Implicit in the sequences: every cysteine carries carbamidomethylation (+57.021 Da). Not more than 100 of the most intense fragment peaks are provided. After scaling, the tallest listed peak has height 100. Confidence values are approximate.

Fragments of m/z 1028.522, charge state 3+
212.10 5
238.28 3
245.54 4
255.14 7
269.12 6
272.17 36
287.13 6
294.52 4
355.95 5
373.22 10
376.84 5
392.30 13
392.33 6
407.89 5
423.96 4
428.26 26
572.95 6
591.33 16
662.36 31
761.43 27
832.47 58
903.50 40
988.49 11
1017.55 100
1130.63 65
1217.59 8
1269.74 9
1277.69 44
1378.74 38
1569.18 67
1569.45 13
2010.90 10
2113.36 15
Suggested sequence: ANTMTAPFKQMENIQTFLNAAVAYGVPR - 90%
Formula: C137H215N37O40S2
Calculated monoisotopic mass: 3082.5368 Da
Intensity explained: 73%
Protein: Calponin (G4LUS0)
Protein positions: 86-113
Species: Schistosoma mansoni
Precursor neutral mass: 3082.544 Da
Peak assignments:
| m/z | ion |
|---|---|
| 255.14 | y(2)-NH3 |
| 269.12 | b(3)-H2O |
| 272.17 | y(2) |
| 287.13 | b(3) |
| 373.22 | internal-PFK |
| 428.26 | y(4) |
| 591.33 | y(5) |
| 662.36 | y(6) |
| 761.43 | y(7) |
| 832.47 | y(8) |
| 903.50 | y(9) |
| 1017.55 | y(10) |
| 1130.63 | y(11) |
| 1277.69 | y(12) |
| 1378.74 | y(13) |

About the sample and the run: The analysed material came from Schistosoma mansoni. The digest was prepared with trypsin.